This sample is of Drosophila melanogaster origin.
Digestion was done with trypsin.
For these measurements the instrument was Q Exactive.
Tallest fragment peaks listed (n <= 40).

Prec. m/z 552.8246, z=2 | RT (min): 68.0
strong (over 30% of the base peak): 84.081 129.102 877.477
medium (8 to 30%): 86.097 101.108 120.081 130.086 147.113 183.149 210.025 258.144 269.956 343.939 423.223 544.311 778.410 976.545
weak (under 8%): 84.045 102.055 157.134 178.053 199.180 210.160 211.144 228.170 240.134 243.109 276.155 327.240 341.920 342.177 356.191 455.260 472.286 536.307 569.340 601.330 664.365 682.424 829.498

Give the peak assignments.
* 147.113 = y1+
* 276.155 = y2+
* 423.223 = y3+
* 536.307 = y4+
* 664.365 = y5+
* 778.410 = y6+
* 877.477 = y7+
* 976.545 = y8+
* 228.170 = b2+
* 327.240 = b3+
* 569.340 = b5+
* 682.424 = b6+
* 829.498 = b7+
* 129.102 = y1-H2O+
* 130.086 = y1-NH3+
* 258.144 = y2-H2O+
* 210.160 = b2-H2O+
* 211.144 = b2-NH3+
* 101.108 = a1+
* 544.311 = p-NH3++
* 243.109 = int NQ
* 342.177 = int VNQ
* 356.191 = int NQL
* 455.260 = int VNQL
* 84.045 = immonium E-H2O
* 84.081 = immonium K-NH3
* 86.097 = immonium L/I
* 102.055 = immonium E
* 120.081 = immonium F

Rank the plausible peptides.
1. KVVNQLFEK | 99%

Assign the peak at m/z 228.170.
Identity of m/z 228.170: b2+ - the first 2 residues (KV), charge 1+.

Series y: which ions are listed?
y1, y2, y3, y4, y5, y6, y7 and y8.